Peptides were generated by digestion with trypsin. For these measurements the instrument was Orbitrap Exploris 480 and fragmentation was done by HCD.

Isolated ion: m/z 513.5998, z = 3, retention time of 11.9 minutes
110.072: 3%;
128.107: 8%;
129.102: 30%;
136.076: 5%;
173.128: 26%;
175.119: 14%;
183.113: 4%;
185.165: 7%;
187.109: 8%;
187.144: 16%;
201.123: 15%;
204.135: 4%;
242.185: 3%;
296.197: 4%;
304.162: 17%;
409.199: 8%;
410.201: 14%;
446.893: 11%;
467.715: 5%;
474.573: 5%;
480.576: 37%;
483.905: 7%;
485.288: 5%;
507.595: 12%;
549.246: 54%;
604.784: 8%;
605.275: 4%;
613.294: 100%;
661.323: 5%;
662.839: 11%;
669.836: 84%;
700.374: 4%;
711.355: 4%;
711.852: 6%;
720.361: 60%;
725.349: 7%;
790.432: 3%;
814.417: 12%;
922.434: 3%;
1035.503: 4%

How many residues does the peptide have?
Number of residues: 12.

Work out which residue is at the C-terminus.
The residue is arginine (R).

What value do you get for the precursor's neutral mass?
1537.778 Da, i.e. (m/z − 1.00728) × 3.

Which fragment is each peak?
y1: 175.119
y2: 304.162
y6^2: 410.201
y7^2: 467.715
y8^2: 549.246
y9^2: 613.294
y9^3: 409.199
y10^2: 669.836
y10^3: 446.893
y11^2: 720.361
y11^3: 480.576
b2: 201.123
y9-NH3^2: 604.784
y10-NH3^2: 661.323
y11-H2O^2: 711.355
y11-NH3^2: 711.852
b2-H2O: 183.113
b3-H2O: 296.197
a2: 173.128
precursor-H2O^3: 507.595
int. IK: 242.185
immonium Y: 136.076

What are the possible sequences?
VTIKYDRTEEER
Reliability: 99%